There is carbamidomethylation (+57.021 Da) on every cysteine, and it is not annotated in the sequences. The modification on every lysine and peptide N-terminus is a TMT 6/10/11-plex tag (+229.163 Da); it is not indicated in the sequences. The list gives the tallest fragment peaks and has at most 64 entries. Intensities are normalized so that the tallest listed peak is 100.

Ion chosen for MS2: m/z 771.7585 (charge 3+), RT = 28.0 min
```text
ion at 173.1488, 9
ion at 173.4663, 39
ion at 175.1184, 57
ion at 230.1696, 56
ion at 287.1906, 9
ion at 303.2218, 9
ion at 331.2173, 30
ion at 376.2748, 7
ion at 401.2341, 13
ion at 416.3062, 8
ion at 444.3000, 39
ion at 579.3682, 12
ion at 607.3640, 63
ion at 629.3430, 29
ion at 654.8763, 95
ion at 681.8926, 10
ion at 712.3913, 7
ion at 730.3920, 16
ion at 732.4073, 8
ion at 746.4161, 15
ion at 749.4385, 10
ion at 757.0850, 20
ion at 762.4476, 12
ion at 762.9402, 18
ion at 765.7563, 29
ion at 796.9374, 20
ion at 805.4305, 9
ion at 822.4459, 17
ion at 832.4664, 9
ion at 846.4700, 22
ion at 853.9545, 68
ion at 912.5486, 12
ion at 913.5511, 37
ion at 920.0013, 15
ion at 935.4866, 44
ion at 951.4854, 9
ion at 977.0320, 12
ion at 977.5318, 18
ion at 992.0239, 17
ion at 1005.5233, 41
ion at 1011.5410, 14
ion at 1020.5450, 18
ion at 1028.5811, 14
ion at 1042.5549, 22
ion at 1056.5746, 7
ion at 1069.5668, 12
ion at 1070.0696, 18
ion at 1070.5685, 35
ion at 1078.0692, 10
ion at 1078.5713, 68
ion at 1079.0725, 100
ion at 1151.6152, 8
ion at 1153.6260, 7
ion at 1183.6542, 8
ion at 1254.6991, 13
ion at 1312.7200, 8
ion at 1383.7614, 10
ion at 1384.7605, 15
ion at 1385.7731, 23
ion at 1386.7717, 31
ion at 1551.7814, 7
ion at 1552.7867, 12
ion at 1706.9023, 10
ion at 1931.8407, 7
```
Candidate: TIYPWDKETVFNSVR, 99%
Modifications: only the fixed ones; Formula: C102[13C]8H167N23[15N]2O29; Matched intensity: 57%; Source protein: 2-oxoisovalerate dehydrogenase subunit beta, mitochondrial (CTHT_0041430, P9WF02); Protein positions: 322-336; Taxon: Chaetomium thermophilum; Measured neutral mass: 2312.254 Da
Annotation:
  175.12 y1
  230.17 whole tag
  303.22 a1
  331.22 b1
  416.31 a2
  444.30 b2
  579.37 a3
  607.36 b3
  654.88 y9++
  681.89 b7++
  712.39 y10++
  746.42 b8++
  765.76 parent-H2O+++
  796.94 b9++
  805.43 y11++
  822.45 y7
  846.47 b10++
  853.95 y12++
  920.00 b11++
  935.49 y13++
  951.49 y8
  977.03 b12++
  977.53 a6
  992.02 y14++
  1005.52 b6
  1011.54 b13-H2O++
  1020.55 b13++
  1070.07 b14++
  1070.57 b14++ isotope
  1706.90 y12
Likely co-fragmented peptide: GNIDTPLELAIR, charge 2, m/z 770.95; its peaks: b2 401.23, b4 629.34, b5 730.39, y8 912.55, b8 1069.57, y11 1254.70

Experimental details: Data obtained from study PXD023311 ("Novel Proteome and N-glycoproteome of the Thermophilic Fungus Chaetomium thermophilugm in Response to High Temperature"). Species: Thermochaetoides thermophila. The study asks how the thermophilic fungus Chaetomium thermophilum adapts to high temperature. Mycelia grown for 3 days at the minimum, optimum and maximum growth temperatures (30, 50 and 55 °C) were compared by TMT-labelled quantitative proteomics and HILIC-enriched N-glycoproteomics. Recorded for this sample: strain: CGMCC 3.17990; material: mycelium; medium: CCM medium; time: 3 days growth; temperature: 30, 50 and 55 °C mixed in one TMT set; fraction: 2. The proteins underwent trypsin digestion. Fragmentation was carried out by HCD, with Q Exactive Plus as the instrument.